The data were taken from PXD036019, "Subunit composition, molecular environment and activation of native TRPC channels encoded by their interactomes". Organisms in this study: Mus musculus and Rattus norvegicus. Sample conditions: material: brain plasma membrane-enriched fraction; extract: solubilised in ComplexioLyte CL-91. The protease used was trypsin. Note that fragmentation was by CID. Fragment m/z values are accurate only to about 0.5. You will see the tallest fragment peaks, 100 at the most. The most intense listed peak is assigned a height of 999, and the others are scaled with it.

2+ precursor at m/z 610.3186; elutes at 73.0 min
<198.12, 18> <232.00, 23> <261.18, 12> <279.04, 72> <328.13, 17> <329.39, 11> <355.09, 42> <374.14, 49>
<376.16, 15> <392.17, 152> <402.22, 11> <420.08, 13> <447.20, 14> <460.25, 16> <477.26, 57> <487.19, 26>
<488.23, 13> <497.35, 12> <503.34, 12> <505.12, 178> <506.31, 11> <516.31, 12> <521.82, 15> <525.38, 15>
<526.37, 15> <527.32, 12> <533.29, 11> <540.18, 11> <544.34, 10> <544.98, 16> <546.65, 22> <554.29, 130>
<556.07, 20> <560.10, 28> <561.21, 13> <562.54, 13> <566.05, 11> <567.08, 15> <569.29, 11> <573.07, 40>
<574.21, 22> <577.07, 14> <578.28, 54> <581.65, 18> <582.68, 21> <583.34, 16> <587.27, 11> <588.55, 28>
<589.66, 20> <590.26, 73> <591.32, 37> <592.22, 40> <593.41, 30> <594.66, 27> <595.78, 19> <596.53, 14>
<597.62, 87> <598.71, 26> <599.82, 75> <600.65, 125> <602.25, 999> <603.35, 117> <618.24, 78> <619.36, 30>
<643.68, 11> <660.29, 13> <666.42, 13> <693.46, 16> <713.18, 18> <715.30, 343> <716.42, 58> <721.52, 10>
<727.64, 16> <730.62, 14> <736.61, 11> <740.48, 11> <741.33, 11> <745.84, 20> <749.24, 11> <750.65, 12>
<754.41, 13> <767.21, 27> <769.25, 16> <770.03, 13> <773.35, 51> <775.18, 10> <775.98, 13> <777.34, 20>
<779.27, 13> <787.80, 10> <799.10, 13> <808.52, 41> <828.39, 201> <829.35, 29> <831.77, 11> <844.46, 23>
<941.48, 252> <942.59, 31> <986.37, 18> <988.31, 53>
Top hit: MM(ox)LLLPC(cam)IGR 0.60; else M(ox)MLLLPC(cam)IGR 0.40
The peaks do not settle the modification site.
From protein: STEAP2 metalloreductase (Steap2, D4A6H3)
Marked peaks (best match):
232.00: y2+
279.04: b2+
374.14: b3-H2O+
392.17: b3+
477.26: a4+
505.12: y4+ or b4+
590.26: a5+
602.25: y5+
603.35: y5+ isotope
618.24: b5+
619.36: b5+ isotope
715.30: y6+
716.42: y6+ isotope
828.39: y7+
829.35: y7+ isotope
941.48: y8+
942.59: y8+ isotope
988.31: b8+